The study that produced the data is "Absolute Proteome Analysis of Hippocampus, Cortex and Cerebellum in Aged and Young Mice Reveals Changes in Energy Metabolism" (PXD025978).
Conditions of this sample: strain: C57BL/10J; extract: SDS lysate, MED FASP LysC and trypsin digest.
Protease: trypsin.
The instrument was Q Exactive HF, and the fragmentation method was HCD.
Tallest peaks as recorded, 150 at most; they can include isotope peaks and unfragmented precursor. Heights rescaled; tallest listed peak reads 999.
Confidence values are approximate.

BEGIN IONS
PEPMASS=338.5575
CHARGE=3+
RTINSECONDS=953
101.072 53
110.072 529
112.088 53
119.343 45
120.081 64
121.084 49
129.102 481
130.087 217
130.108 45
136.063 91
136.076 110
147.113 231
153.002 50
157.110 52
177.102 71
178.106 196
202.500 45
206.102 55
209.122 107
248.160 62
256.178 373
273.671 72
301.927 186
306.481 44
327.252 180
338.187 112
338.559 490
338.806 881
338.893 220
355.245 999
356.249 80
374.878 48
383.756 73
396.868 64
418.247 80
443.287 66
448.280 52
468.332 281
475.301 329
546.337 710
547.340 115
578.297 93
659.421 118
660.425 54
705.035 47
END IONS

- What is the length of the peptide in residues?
  9 amino acid residues.

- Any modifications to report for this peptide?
  No modifications to list.

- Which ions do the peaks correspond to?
  imm. R-NH3 112.088; b(2)-NH3 2+ 120.081; y(1)-H2O 129.102; y(1)-NH3 130.087; y(1)-H2O iso1 130.108; y(1) 147.113; y(2) 248.160; b(2) 256.178; y(5) 2+ 273.671; a(3) 327.252; prec 3+ 338.559; prec 3+ iso1 338.893; b(3) 355.245; b(3) iso1 356.249; b(7) 2+ 383.756; b(4) 468.332; y(4) 475.301; y(5) 546.337; y(5) iso1 547.340; y(6) 659.421; y(6) iso1 660.425

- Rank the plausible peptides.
  RVVLAARTK, probability 99%

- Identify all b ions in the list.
  b2, b3, b4 and b7.

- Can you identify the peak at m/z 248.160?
  Ion y(2) is the peak at m/z 248.160: the last 2 residues (TK), charge 1+.